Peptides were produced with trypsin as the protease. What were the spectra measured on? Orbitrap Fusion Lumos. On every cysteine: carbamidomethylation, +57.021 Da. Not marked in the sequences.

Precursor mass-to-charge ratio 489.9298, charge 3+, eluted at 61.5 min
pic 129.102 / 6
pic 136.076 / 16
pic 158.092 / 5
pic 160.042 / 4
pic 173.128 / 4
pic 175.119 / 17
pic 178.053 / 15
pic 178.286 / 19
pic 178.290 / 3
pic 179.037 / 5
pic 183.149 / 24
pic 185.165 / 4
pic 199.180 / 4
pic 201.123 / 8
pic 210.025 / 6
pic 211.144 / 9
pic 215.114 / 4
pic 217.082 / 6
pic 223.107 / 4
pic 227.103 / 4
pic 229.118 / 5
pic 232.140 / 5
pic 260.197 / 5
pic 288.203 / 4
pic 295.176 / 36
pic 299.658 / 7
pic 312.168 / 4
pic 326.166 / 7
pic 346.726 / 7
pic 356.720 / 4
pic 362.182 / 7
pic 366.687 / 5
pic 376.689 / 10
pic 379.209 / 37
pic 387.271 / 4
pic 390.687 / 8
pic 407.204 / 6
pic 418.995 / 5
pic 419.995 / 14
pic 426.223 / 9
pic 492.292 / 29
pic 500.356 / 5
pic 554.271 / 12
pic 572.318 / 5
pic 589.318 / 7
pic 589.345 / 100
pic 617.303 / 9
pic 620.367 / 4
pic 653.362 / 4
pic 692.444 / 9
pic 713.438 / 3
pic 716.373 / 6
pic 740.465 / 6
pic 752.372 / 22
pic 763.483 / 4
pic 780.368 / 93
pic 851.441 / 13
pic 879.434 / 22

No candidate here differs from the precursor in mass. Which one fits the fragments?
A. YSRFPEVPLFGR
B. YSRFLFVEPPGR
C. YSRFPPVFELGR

A; YSRFPEVPLFGR.

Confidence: secure, 99%
Labelled peaks:
| m/z | ion |
|---|---|
| 136.076 | Imm-Y |
| 158.092 | y1-NH3 |
| 175.119 | y1 |
| 183.149 | int(PL-CO) |
| 201.123 | int(EV-CO) |
| 211.144 | int(PL) |
| 215.114 | y2-NH3 |
| 223.107 | a2 |
| 227.103 | int(PE) |
| 229.118 | int(EV) |
| 232.140 | y2 |
| 295.176 | y5(2+) |
| 326.166 | b5(2+) |
| 362.182 | y3-NH3 |
| 379.209 | y3 |
| 390.687 | b6(2+) |
| 407.204 | b3 |
| 492.292 | y4 |
| 554.271 | b4 |
| 572.318 | y5-NH3 |
| 589.345 | y5 |
| 752.372 | a6 |
| 780.368 | b6 |
| 851.441 | a7 |
| 879.434 | b7 |